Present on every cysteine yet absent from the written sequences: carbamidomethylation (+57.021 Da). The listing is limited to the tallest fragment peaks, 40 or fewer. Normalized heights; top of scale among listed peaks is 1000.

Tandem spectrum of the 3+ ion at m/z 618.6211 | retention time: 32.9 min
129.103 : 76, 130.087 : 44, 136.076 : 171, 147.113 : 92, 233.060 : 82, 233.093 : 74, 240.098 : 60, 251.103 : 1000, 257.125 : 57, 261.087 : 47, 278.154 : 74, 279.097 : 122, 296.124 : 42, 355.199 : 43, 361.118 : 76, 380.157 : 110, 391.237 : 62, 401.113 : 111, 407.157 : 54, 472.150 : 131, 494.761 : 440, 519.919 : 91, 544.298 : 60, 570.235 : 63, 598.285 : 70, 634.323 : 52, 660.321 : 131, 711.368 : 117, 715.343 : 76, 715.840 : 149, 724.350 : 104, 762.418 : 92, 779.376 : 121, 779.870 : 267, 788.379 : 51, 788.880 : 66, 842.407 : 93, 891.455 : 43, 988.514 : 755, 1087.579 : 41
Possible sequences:
  DYQQ(deam)CAVPEKQDIMK [secure, 98%]
Modified residues: deamidation on Q4 | Formula: C78H124N20O28S2 | Theoretical neutral mass: 1852.8335 Da | Precursor error: +4.3 ppm | Explained intensity: 81% | Protein match: AMSH-like protease (STAMBPL1, Q96FJ0) | Protein positions: 94-108 | Species: Homo sapiens | Order not shown by the fragments: D1-Y2, Q4-A6, Q11-D12
Assigned peaks:
ion	m/z
y1-H2O	129.103
y1-NH3	130.087
immonium Y	136.076
y1	147.113
a2	251.103
b2-H2O	261.087
y2	278.154
b2	279.097
int. PEK	355.199
int. Q(deam)CA	361.118
y3	391.237
b3	407.157
y8^2+	494.761
y9^2+	544.298
int. PEKQD	598.285
y5	634.323
int. PEKQDI	711.368
y12-H2O^2+	715.343
y12-NH3^2+	715.840
y12^2+	724.350
y6	762.418
y13-H2O^2+	779.376
y13-NH3^2+	779.870
y13^2+	788.379
y13^2+ M+1	788.880
y7	891.455
y8	988.514
y9	1087.579

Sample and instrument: The origin of the sample is Homo sapiens. enzyme=trypsin. How were the ions fragmented? By HCD.